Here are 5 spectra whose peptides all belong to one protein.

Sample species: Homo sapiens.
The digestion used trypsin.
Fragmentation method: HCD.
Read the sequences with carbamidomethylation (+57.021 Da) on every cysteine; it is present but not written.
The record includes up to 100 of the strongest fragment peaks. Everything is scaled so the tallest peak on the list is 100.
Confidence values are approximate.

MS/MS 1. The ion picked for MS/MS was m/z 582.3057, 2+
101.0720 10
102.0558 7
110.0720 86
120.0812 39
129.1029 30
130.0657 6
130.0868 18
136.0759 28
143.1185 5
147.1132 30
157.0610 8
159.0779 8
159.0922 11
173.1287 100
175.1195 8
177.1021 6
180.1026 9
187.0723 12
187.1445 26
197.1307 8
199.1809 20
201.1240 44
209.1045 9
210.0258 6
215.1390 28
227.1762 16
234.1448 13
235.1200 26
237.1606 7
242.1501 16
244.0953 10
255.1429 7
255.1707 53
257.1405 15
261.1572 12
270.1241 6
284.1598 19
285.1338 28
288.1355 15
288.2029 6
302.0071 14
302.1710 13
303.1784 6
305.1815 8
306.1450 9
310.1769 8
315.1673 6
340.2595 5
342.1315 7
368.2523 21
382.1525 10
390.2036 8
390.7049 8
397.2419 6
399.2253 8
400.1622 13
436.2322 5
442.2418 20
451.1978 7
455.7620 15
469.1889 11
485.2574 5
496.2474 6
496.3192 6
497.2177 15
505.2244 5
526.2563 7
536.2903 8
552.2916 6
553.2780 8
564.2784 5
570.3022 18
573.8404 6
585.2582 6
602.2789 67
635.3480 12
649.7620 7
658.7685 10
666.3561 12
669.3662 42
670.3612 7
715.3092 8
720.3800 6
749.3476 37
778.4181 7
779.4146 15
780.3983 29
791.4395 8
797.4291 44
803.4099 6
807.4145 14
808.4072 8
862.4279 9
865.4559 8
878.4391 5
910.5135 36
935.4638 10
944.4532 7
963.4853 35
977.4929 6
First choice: SITLFPDENK
Posterior probability: 90%
Other candidates: n/a
Ions assigned: 147.11 y1, 261.16 y2, 390.20 y3, 505.22 y4, 602.28 y5, 749.35 y6, 862.43 y7, 963.49 y8, 201.12 b2, 302.17 b3, 129.10 y1-H2O, 130.09 y1-NH3, 585.26 y5-NH3, 284.16 b3-H2O, 397.24 b4-H2O, 173.13 a2, 342.13 internal PDE, 102.06 Imm-E, 120.08 Imm-F

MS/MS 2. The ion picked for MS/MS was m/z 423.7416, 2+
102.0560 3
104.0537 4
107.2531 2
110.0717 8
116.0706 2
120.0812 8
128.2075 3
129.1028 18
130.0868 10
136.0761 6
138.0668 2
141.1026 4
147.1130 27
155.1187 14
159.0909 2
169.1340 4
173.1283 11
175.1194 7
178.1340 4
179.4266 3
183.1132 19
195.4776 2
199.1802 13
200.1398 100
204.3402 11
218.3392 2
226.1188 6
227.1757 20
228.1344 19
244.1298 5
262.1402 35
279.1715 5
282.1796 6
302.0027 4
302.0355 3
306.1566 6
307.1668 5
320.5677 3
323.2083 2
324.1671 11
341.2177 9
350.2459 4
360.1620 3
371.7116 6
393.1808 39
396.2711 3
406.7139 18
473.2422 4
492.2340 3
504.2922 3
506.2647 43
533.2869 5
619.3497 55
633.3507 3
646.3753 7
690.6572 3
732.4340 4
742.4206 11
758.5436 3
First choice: NLLLMDK
Posterior probability: 99%
Other candidates: n/a
Ions assigned: 147.11 y1, 262.14 y2, 393.18 y3, 506.26 y4, 619.35 y5, 732.43 y6, 228.13 b2, 341.22 b3, 129.10 y1-H2O, 130.09 y1-NH3, 244.13 y2-H2O, 323.21 b3-H2O, 200.14 a2, 199.18 internal LL-CO, 227.18 internal LL, 360.16 internal LMD, 473.24 internal LLMD, 104.05 Imm-M

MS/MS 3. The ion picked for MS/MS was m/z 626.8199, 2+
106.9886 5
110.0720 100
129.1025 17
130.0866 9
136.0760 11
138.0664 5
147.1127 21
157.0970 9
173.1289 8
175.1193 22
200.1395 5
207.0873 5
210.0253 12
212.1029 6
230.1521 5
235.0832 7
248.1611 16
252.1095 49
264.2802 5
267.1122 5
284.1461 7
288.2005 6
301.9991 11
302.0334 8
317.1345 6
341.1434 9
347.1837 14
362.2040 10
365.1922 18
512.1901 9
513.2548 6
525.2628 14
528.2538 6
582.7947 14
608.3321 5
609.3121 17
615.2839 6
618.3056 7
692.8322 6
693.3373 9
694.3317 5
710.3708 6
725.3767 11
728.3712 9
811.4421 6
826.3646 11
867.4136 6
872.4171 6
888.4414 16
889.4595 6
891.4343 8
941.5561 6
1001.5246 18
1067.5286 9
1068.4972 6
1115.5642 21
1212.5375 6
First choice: HNIYSIYNTK
Posterior probability: 99%
Other candidates: n/a
Ions assigned: 147.11 y1, 248.16 y2, 362.20 y3, 525.26 y4, 725.38 y6, 888.44 y7, 1001.52 y8, 1115.56 y9, 252.11 b2, 365.19 b3, 528.25 b4, 615.28 b5, 728.37 b6, 891.43 b7, 129.10 y1-H2O, 130.09 y1-NH3, 230.15 y2-H2O, 235.08 b2-NH3, 347.18 b3-H2O, 710.37 b6-H2O, 618.31 precursor-NH3++, 110.07 Imm-H, 136.08 Imm-Y

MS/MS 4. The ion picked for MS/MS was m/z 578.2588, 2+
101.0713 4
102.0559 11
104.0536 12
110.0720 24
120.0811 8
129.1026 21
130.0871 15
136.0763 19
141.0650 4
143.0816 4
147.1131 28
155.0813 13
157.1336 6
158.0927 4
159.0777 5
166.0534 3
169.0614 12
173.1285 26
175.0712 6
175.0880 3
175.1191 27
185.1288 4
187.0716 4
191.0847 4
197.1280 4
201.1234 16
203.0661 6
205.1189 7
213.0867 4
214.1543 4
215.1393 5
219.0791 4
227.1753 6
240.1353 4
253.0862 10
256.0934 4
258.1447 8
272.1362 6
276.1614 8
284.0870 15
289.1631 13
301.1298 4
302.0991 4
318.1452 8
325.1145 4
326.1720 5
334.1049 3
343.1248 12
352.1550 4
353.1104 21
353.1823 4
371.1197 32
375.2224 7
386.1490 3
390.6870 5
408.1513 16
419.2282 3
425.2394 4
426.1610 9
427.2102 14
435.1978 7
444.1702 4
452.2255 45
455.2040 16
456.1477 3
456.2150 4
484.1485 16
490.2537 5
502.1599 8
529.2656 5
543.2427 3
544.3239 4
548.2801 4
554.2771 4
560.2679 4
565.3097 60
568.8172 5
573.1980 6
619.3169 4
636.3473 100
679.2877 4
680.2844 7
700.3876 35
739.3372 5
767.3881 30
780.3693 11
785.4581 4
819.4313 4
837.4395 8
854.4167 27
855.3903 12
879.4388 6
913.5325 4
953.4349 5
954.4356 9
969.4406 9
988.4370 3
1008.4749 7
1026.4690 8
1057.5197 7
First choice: EGDSMALYNR
Posterior probability: 99%
Other candidates: n/a
Ions assigned: 175.12 y1, 289.16 y2, 452.23 y3, 565.31 y4, 636.35 y5, 767.39 y6, 854.42 y7, 969.44 y8, 1026.47 y9, 187.07 b2, 302.10 b3, 158.09 y1-NH3, 272.14 y2-NH3, 435.20 y3-NH3, 548.28 y4-NH3, 619.32 y5-NH3, 169.06 b2-H2O, 284.09 b3-H2O, 371.12 b4-H2O, 502.16 b5-H2O, 573.20 b6-H2O, 102.06 a1, 159.08 a2, 157.13 internal AL-CO, 175.07 internal DS-CO, 185.13 internal AL, 191.08 internal SM-CO, 203.07 internal DS, 219.08 internal SM, 334.10 internal DSM, 104.05 Imm-M, 136.08 Imm-Y

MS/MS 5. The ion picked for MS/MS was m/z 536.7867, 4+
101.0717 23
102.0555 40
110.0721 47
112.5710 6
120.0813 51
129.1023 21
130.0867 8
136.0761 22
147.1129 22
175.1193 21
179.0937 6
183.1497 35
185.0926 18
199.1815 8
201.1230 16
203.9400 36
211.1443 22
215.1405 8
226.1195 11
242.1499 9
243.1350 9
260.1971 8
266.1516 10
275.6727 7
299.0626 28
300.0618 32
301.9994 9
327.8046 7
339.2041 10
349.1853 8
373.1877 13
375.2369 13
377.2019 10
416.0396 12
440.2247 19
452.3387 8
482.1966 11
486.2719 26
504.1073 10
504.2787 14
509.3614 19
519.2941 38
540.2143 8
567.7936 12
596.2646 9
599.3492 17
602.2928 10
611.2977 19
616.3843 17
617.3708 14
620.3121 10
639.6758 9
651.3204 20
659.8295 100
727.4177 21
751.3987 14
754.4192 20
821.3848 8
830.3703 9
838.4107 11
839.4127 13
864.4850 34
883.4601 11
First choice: LPQFLQVPSNHEHIEVTR
Posterior probability: 99%
Other candidates: n/a
Ions assigned: 175.12 y1, 375.24 y3, 504.28 y4, 617.37 y5, 754.42 y6, 883.46 y7, 567.79 y9++, 611.30 y10++, 659.83 y11++, 440.22 y11+++, 211.14 b2, 339.20 b3, 486.27 b4, 599.35 b5, 727.42 b6, 602.29 y10-H2O++, 651.32 y11-NH3++, 183.15 a2, 185.09 internal PS, 201.12 internal VT, 215.14 internal IE-CO, 226.12 internal PQ, 242.15 internal LQ, 243.14 internal IE, 373.19 internal PQF, 101.07 Imm-Q, 102.06 Imm-E, 110.07 Imm-H, 120.08 Imm-F

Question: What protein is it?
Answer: Ryanodine receptor 2 (RYR2, Q92736).